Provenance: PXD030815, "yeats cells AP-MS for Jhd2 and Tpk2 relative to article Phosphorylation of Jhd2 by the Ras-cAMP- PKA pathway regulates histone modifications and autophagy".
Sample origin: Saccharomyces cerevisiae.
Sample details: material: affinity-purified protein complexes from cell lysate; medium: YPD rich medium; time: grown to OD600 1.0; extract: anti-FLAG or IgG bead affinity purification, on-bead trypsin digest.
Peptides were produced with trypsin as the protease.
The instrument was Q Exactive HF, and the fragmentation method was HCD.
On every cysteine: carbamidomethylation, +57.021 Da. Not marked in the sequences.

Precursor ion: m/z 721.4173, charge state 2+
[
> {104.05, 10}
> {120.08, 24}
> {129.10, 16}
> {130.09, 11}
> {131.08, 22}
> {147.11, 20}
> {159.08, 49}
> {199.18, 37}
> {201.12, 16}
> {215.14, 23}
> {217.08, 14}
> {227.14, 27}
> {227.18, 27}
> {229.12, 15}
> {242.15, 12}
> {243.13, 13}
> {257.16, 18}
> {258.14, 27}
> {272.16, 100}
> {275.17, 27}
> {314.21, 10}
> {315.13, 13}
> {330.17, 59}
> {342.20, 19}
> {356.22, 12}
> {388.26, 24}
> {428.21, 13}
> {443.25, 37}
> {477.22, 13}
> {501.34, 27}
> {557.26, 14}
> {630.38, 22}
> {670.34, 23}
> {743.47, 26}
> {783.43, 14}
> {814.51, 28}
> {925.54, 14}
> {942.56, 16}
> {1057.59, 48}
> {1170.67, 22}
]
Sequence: SALLDQALELIQK (prob. 0.99)
Modified residues: none; Molecular formula: C64H112N16O21; Calculated mass: 1440.8188 Da; Intensity explained: 74%; Protein's organism: Saccharomyces cerevisiae; Precursor neutral mass: 1440.820 Da; Order not shown by the fragments: S1-A2
Peak labels: {"y1": 147.11, "y2": 275.17, "y3": 388.26, "y4": 501.34, "y5": 630.38, "y6": 743.47, "y7": 814.51, "y8": 942.56, "y9": 1057.59, "y10": 1170.67, "b2": 159.08, "b3": 272.16, "y1-H2O": 129.10, "y1-NH3": 130.09, "y2-H2O": 257.16, "y2-NH3": 258.14, "y8-NH3": 925.54, "a2": 131.08, "int(LL-CO)": 199.18, "int(LD-CO)": 201.12, "int(LE-CO)": 215.14, "int(LL)": 227.18, "int(LD)": 229.12, "int(IQ)": 242.15, "int(LE)": 243.13, "int(DQA)": 315.13, "int(LLD)": 342.20, "int(LEL)": 356.22, "int(LDQA)": 428.21}